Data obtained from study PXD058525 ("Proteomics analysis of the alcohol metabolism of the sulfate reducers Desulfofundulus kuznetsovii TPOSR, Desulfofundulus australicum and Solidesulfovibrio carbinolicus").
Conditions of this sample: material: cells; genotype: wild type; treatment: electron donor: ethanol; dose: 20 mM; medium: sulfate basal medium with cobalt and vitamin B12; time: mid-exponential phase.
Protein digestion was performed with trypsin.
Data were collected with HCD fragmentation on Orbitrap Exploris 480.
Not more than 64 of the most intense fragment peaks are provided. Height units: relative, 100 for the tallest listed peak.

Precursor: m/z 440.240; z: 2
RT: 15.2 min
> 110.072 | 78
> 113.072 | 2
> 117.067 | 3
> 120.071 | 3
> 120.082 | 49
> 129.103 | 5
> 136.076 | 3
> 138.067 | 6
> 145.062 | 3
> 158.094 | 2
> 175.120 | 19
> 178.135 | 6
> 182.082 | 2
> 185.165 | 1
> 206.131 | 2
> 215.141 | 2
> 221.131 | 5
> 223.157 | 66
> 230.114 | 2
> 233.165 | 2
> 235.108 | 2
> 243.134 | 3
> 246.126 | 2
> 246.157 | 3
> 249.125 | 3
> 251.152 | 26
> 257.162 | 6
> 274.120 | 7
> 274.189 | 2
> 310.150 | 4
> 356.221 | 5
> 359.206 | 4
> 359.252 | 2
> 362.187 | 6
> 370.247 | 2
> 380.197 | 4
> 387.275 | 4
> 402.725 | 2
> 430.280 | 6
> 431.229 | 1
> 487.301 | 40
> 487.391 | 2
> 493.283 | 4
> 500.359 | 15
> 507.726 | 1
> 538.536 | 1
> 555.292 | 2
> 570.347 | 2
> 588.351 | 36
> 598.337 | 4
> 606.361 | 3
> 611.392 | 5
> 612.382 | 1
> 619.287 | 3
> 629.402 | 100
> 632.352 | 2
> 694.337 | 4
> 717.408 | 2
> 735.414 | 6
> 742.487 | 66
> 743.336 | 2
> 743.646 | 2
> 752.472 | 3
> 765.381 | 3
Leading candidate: GSFTGAIAR
Match confidence: firm
Modifications: none; Chemical formula: C38H62N12O12; Monoisotopic mass: 878.4610 Da; Share of listed intensity explained: 28%
Assignments:
175.120 → y1 +R
246.157 → y2 +A
430.280 → y4 +AI
487.301 → y5 +G
588.351 → y6 +T
735.414 → y7 +F
145.062 → b2 +GS
158.094 → y1-NH3
717.408 → y7-H2O
359.206 → y7-H2O++
402.725 → y8-H2O++
274.120 → b3-H2O
117.067 → a2
431.229 → prec-H2O++
230.114 → TGA internal
120.082 → imm F
Further peaks fit a co-eluting peptide: HIEIIVR (2+, m/z 440.28): b2 251.152, y2 274.189, b3 380.197, y3 387.275, b4 493.283, y4 500.359, b5 606.361, y5 629.402, y6 742.487